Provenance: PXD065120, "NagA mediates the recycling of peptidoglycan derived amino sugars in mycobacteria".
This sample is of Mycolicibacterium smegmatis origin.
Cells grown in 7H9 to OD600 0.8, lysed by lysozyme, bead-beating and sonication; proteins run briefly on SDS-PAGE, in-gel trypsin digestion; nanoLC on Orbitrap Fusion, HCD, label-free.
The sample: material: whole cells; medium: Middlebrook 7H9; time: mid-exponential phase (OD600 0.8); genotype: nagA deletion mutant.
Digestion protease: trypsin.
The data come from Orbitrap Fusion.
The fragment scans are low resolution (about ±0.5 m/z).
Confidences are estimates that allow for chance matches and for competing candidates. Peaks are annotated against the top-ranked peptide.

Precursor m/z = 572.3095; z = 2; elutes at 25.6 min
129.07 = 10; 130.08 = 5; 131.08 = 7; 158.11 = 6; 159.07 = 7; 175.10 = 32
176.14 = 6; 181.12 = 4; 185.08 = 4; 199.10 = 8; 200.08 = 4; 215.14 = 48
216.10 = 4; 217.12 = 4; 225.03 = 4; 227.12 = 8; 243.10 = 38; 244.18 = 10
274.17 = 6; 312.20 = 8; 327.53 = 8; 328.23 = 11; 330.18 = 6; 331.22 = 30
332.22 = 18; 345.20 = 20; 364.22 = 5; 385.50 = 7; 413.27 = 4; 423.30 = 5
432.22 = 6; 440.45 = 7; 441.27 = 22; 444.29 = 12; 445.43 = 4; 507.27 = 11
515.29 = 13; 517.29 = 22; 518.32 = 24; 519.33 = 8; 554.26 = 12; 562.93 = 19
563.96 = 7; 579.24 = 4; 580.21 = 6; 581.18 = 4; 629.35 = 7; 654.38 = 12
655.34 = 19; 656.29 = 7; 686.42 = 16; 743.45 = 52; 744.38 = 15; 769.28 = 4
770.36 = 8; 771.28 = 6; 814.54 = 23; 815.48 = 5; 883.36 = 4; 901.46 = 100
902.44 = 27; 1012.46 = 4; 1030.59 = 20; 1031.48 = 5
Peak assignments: 158.11 y1-NH3, 175.10 y1, 215.14 a2, 225.03 b2-H2O, 243.10 b2, 274.17 y2, 312.20 b3-H2O, 328.23 y3-NH3, 330.18 b3, 345.20 y3, 444.29 y4, 445.43 y4+i, 515.29 y5 or b6, 686.42 y7, 743.45 y8, 744.38 y8+i, 814.54 y9, 815.48 y9+i, 901.46 y10, 902.44 y10+i, 1012.46 y11-H2O, 1030.59 y11, 1031.48 y11+i
Peptide: IESAGGNAVAVR
Estimated confidence: near certain, 99%
Modified residues: none
Monoisotopic mass: 1142.6044 Da
Backbone bonds with an ion: 9 of 11
Species: Mycolicibacterium smegmatis
Observed mass: 1142.604 Da